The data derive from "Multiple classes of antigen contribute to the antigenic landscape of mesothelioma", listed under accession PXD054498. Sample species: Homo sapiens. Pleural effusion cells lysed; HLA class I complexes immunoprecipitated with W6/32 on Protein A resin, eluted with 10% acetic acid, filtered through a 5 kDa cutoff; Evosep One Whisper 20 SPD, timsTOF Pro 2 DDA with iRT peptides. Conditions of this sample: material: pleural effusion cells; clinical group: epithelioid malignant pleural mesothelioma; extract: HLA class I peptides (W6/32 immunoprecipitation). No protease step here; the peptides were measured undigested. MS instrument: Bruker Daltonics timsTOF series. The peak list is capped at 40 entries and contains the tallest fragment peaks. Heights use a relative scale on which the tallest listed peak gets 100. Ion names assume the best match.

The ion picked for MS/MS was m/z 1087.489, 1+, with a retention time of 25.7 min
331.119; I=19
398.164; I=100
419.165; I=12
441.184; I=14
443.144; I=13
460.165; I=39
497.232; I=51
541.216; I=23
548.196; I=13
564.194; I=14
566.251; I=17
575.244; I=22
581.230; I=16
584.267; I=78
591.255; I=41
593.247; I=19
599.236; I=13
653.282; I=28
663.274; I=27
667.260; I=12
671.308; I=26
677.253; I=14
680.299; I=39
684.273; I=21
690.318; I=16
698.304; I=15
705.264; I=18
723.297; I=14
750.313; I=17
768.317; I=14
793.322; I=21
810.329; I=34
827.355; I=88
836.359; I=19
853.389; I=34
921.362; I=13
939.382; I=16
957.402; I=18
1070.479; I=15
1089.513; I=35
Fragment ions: 591.255 -> y5+, 690.318 -> y6+, 853.389 -> y7+, 398.164 -> b3+, 497.232 -> b4+, 584.267 -> b5+, 698.304 -> b6+, 827.355 -> b7+, 836.359 -> y7-NH3+, 566.251 -> b5-H2O+, 680.299 -> b6-H2O+, 810.329 -> b7-NH3+, 939.382 -> b8-NH3+, 1070.479 -> precursor-NH3+, 331.119 -> internal SNE, 460.165 -> internal SNEE
Rank 1: AYYVSNEEL, very strong
Modifications: none | Chemical formula: C49H70N10O18 | Calculated mass: 1086.4870 Da | Backbone bonds with an ion: 6 of 8 | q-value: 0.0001 | From protein: Elongation factor 1-gamma (EEF1G, P26641) | Protein positions: 76-84 | Organism: Homo sapiens | Neutral mass: 1086.482 Da | Order taken from the database: A1-Y2, E8-L9